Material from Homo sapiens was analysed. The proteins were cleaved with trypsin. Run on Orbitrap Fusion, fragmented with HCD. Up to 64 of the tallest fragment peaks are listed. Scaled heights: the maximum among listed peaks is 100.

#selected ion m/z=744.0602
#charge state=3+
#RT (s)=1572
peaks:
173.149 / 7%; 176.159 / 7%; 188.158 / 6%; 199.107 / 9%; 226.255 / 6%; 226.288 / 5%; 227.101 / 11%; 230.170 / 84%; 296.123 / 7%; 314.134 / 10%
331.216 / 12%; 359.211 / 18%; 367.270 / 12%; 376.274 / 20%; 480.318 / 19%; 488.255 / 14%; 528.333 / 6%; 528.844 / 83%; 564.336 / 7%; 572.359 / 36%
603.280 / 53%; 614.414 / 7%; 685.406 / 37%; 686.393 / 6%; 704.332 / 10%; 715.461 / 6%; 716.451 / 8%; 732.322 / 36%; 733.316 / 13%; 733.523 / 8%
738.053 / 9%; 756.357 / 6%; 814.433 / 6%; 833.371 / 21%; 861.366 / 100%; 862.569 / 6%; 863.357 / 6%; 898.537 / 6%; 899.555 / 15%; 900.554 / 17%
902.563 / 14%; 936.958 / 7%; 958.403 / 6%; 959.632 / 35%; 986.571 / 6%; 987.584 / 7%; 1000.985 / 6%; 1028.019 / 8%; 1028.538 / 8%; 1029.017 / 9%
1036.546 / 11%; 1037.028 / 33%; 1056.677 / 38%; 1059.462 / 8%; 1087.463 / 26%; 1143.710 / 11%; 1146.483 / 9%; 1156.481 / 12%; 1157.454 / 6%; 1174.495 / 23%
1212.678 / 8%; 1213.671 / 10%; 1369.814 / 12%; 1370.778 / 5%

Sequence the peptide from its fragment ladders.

At charge 3+, a precursor m/z of 744.0602 gives a neutral mass of 2229.159 Da.

y ions, from the C-terminus, starting at water plus a proton (19.018):
y1 376.274: +357.256 = K(+229.16)
y2 733.523: +357.249 = K(+229.16)
y3 862.569: +129.046 = E
y4 959.632: +97.063 = P
y5 1056.677: +97.045 = P
y6 1143.710: +87.033 = S
y8 1369.814: +226.104 = perhaps E + P (order unknown)
Subtract the last y ion from the whole peptide (MH+): 860.35 = a gap (residues unknown)

From the N-terminus, the b series, with one proton (1.007) as its origin:
b1 359.211: +358.204 = E with the terminal +229.16
b2 488.255: +129.044 = E
b3 603.280: +115.025 = D
b4 732.322: +129.042 = E
b5 861.366: +129.044 = E
b7 1087.463: +226.097 = perhaps E + P (order unknown)
b8 1174.495: +87.032 = S

These steps get as far as (+229.16)-EEDEE[226.097]SPPEK(+229.16)K(+229.16), leaving the gaps open.

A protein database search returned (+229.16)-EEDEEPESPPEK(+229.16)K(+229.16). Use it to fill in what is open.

PE accounts for the 226.097 gap (calc. 226.095).
The peptide's calculated mass is 2229.162 Da.

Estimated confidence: almost certain, 99%
Peaks accounted for:
- 199.107: internal EP-CO
- 227.101: internal EP
- 230.170: whole tag
- 296.123: internal PES-H2O
- 314.134: internal PES
- 331.216: a1+
- 359.211: b1+
- 367.270: y2++
- 376.274: y1+
- 480.318: y4++
- 488.255: b2+
- 528.844: y5++
- 572.359: y6++
- 603.280: b3+
- 685.406: y8++
- 704.332: a4+
- 732.322: b4+
- 733.523: y2+
- 738.053: precursor-H2O+++
- 833.371: a5+
- 861.366: b5+
- 862.569: y3+
- 959.632: y4+
- 1056.677: y5+
- 1059.462: a7+
- 1087.463: b7+
- 1143.710: y6+
- 1156.481: b8-H2O+
- 1174.495: b8+
- 1369.814: y8+